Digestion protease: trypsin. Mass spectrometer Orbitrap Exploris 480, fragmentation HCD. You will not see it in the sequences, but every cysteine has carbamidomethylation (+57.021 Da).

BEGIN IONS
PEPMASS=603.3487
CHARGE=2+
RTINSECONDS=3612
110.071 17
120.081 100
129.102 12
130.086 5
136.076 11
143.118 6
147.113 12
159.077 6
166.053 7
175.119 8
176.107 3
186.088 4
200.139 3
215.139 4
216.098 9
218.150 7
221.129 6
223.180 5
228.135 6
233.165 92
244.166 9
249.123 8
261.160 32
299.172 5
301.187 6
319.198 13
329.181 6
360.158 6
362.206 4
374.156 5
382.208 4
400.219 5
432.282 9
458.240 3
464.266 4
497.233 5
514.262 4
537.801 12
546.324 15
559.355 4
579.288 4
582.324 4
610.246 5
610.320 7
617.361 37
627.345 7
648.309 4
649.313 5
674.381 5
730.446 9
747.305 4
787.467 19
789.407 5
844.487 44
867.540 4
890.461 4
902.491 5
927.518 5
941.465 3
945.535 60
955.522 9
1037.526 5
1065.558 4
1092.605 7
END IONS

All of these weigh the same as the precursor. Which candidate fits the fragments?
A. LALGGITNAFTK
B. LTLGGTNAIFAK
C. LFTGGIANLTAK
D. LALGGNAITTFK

C. Match counts for b and y ions: 2 for A, 4 for B, 13 for C and 2 for D.

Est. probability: 0.99
Peak identities: 120.081 (immonium F), 233.165 (a2), 945.535 (y10), 844.487 (y9), 617.361 (y6), 261.160 (b2), 787.467 (y8), 546.324 (y5), 319.198 (y3), 147.113 (y1), 129.102 (y1-H2O), 537.801 (y11-H2O^2+), 730.446 (y7), 216.098 (TGG internal), 432.282 (y4), 249.123 (FT internal), 1092.605 (y11), 218.150 (y2), 221.129 (FT-CO internal), 301.187 (y3-H2O), 159.077 (TG internal), 329.181 (NLT internal), 228.135 (NL internal), 299.172 (IAN internal), 130.086 (y1-NH3), 400.219 (ANLT internal), 927.518 (y10-H2O), 215.139 (LT internal), 362.206 (b3), 186.088 (AN internal), 464.266 (y10-H2O^2+), 458.240 (b5-H2O), 200.139 (y2-H2O)